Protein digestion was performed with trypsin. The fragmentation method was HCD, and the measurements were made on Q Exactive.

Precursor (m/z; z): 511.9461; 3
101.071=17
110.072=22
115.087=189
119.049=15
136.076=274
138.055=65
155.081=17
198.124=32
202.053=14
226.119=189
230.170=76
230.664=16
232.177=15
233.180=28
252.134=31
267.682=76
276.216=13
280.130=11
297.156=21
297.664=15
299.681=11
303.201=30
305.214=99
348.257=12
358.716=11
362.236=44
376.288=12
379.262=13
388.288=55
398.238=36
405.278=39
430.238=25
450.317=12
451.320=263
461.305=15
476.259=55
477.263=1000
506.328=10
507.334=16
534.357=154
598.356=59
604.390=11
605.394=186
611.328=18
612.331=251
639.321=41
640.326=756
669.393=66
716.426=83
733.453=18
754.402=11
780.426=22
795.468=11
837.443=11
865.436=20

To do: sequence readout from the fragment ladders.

The neutral mass of the precursor (m/z 511.9461, 3+) is 1532.816 Da.

The y-ion series, read from the C-terminus, with a start of 19.018 (water plus a proton):
y1 451.320: +432.302 = K(+304.21)
y2 598.356: +147.036 = M(+15.99)
y3 669.393: +71.037 = A
Between the last y ion and the whole peptide (MH+): 864.43 = a stretch of undetermined residues

b series, N-terminal end first, starting from the mass of a proton (1.007):
b1 362.236: +361.229 = G with the terminal +304.21
b2 477.263: +115.027 = D
b3 640.326: +163.063 = Y
b5 865.436: +225.110 = a gap that could be P + Q
Gap between the last b ion and the whole peptide (MH+, less water): 650.38 = a stretch of undetermined residues

Result: [TMTpro]-GDY[gap 225.110]AM[Oxidation]K[TMTpro], incomplete where a mass is shown.

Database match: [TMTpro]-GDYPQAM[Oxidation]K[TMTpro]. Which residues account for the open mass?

225.110: PQ, 225.111 by calculation
The peptide's calculated mass is 1532.815 Da.

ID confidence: 0.99
Peak assignments:
101.071: imm Q
136.076: imm Y
198.124: internal PQ-28
226.119: internal PQ
267.682: y2-64^2
297.156: internal PQA
299.681: y2^2
305.214: intact tag
362.236: b1
451.320: y1
477.263: b2
534.357: y2-64
598.356: y2
605.394: y3-64
612.331: a3
640.326: b3
669.393: y3
733.453: y4-64
780.426: y4-17
837.443: a5
865.436: b5